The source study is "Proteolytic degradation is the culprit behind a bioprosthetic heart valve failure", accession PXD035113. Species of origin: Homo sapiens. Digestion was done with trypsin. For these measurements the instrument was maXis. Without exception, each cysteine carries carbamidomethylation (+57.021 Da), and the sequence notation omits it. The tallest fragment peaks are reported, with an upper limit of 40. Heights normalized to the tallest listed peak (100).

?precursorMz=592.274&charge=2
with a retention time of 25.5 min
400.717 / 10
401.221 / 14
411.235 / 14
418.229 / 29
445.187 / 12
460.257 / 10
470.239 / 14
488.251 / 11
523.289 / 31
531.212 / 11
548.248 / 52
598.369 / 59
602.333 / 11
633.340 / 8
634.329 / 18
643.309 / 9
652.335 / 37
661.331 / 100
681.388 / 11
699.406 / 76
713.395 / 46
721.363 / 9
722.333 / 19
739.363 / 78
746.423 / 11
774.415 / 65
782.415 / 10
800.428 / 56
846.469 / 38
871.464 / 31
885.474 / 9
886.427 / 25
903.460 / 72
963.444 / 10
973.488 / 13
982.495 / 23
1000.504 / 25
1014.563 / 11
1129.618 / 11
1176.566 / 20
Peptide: (pyro)-EWFSETFQK 70%; else anything else 30%
Precursor neutral mass: 1182.533 Da
Annotation:
400.717 / 10 = ?
401.221 / 14 = ?
411.235 / 14 = ?
418.229 / 29 = ?
445.187 / 12 = b3
460.257 / 10 = ?
470.239 / 14 = ?
488.251 / 11 = ?
523.289 / 31 = y4
531.212 / 11 = ?
548.248 / 52 = ?
598.369 / 59 = ?
602.333 / 11 = ?
633.340 / 8 = ?
634.329 / 18 = ?
643.309 / 9 = ?
652.335 / 37 = y5
661.331 / 100 = ?
681.388 / 11 = ?
699.406 / 76 = ?
713.395 / 46 = ?
721.363 / 9 = ?
722.333 / 19 = y6-NH3
739.363 / 78 = y6
746.423 / 11 = ?
774.415 / 65 = ?
782.415 / 10 = ?
800.428 / 56 = ?
846.469 / 38 = ?
871.464 / 31 = ?
885.474 / 9 = ?
886.427 / 25 = y7
903.460 / 72 = ?
963.444 / 10 = ?
973.488 / 13 = ?
982.495 / 23 = ?
1000.504 / 25 = ?
1014.563 / 11 = ?
1129.618 / 11 = ?
1176.566 / 20 = ?